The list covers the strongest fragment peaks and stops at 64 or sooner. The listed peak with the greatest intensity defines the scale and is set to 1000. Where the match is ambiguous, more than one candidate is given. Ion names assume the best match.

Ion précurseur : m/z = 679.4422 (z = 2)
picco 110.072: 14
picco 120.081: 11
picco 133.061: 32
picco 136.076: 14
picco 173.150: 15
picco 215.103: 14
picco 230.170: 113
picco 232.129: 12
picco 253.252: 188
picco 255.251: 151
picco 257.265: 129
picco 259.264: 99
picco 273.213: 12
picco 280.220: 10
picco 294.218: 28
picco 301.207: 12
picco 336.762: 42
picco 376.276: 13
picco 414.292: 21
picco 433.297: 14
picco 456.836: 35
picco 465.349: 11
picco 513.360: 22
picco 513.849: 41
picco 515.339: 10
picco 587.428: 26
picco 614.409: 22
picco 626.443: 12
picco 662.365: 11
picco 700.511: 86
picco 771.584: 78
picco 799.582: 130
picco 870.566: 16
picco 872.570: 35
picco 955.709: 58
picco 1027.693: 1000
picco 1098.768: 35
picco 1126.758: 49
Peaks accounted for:
| m/z | ion |
|---|---|
| 133.061 | y1 +N |
| 232.129 | y2 +V |
| 587.428 | b1 +(tmt)-K(tmt) |
| 700.511 | b2 +L |
| 799.582 | b3 +V |
| 456.836 | b4^2 +L |
| 1027.693 | b5 +D |
| 1126.758 | b6 +V |
| 215.103 | y2-NH3 |
| 771.584 | a3 |
| 1098.768 | a6 |
| 230.170 | whole tag |
First choice: (tmt)-K(tmt)LVLDVVN
Conf.: firm, 99%
Next best: n/a
Modifications: a TMT 6/10/11-plex tag on the N-terminus and a TMT 6/10/11-plex tag on K1 | Monoisotopic mass: 1356.8746 Da | Intensity explained: 61% | Measured neutral mass: 1356.870 Da | Residues the ladder does not order: none

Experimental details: The origin of the sample is Lathyrus oleraceus subsp. oleraceus. Experimental condition: material: seed protein isolate. Protease: trypsin. The spectra were recorded on Q Exactive.